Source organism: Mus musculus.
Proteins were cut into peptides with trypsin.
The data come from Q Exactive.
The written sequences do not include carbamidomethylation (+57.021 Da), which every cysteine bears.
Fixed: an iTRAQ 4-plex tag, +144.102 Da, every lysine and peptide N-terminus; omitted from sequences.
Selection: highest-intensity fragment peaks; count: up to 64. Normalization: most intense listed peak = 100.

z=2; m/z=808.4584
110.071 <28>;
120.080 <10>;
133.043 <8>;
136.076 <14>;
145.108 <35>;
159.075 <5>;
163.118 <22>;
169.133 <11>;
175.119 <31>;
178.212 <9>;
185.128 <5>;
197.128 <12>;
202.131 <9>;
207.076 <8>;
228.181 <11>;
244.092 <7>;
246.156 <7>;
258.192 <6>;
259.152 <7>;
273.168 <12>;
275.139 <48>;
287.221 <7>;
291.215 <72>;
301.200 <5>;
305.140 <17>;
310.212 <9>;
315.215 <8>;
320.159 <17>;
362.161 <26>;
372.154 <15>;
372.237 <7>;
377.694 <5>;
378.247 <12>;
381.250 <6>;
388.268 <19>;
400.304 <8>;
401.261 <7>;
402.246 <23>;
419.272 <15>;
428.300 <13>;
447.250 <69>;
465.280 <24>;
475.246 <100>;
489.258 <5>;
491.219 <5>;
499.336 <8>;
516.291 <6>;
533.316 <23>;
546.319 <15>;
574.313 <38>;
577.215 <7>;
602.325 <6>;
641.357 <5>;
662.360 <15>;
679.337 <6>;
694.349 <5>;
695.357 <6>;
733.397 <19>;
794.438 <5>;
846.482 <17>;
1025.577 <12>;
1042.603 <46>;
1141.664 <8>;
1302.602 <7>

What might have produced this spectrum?
#1 CGLVPVLAENQK (almost certain)

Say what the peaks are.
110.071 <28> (?);
120.080 <10> (?);
133.043 <8> (imm C(cam));
136.076 <14> (?);
145.108 <35> (cleaved tag);
159.075 <5> (?);
163.118 <22> (?);
169.133 <11> (int(VP-28));
175.119 <31> (?);
178.212 <9> (?);
185.128 <5> (int(LA));
197.128 <12> (int(VP));
202.131 <9> (?);
207.076 <8> (?);
228.181 <11> (?);
244.092 <7> (int(EN));
246.156 <7> (?);
258.192 <6> (?);
259.152 <7> (?);
273.168 <12> (?);
275.139 <48> (?);
287.221 <7> (?);
291.215 <72> (y1);
301.200 <5> (?);
305.140 <17> (b1);
310.212 <9> (int(LVP));
315.215 <8> (?);
320.159 <17> (?);
362.161 <26> (b2);
372.154 <15> (int(ENQ));
372.237 <7> (?);
377.694 <5> (?);
378.247 <12> (?);
381.250 <6> (int(PVLA));
388.268 <19> (?);
400.304 <8> (?);
401.261 <7> (y2-18);
402.246 <23> (y2-17);
419.272 <15> (y2);
428.300 <13> (?);
447.250 <69> (a3);
465.280 <24> (?);
475.246 <100> (b3);
489.258 <5> (?);
491.219 <5> (?);
499.336 <8> (?);
516.291 <6> (y3-17);
533.316 <23> (y3);
546.319 <15> (a4);
574.313 <38> (b4);
577.215 <7> (?);
602.325 <6> (?);
641.357 <5> (?);
662.360 <15> (y4);
679.337 <6> (?);
694.349 <5> (?);
695.357 <6> (?);
733.397 <19> (y5);
794.438 <5> (?);
846.482 <17> (y6);
1025.577 <12> (y8-17);
1042.603 <46> (y8);
1141.664 <8> (y9);
1302.602 <7> (?)

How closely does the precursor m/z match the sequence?
That is an error of +1.0 ppm, since the calculated m/z is 808.4576.

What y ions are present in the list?
y1, y2, y3, y4, y5, y6, y8 and y9.

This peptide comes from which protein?
Lactotransferrin (Ltf, P08071), residues 423 to 434.

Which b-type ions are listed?
b1, b2, b3 and b4.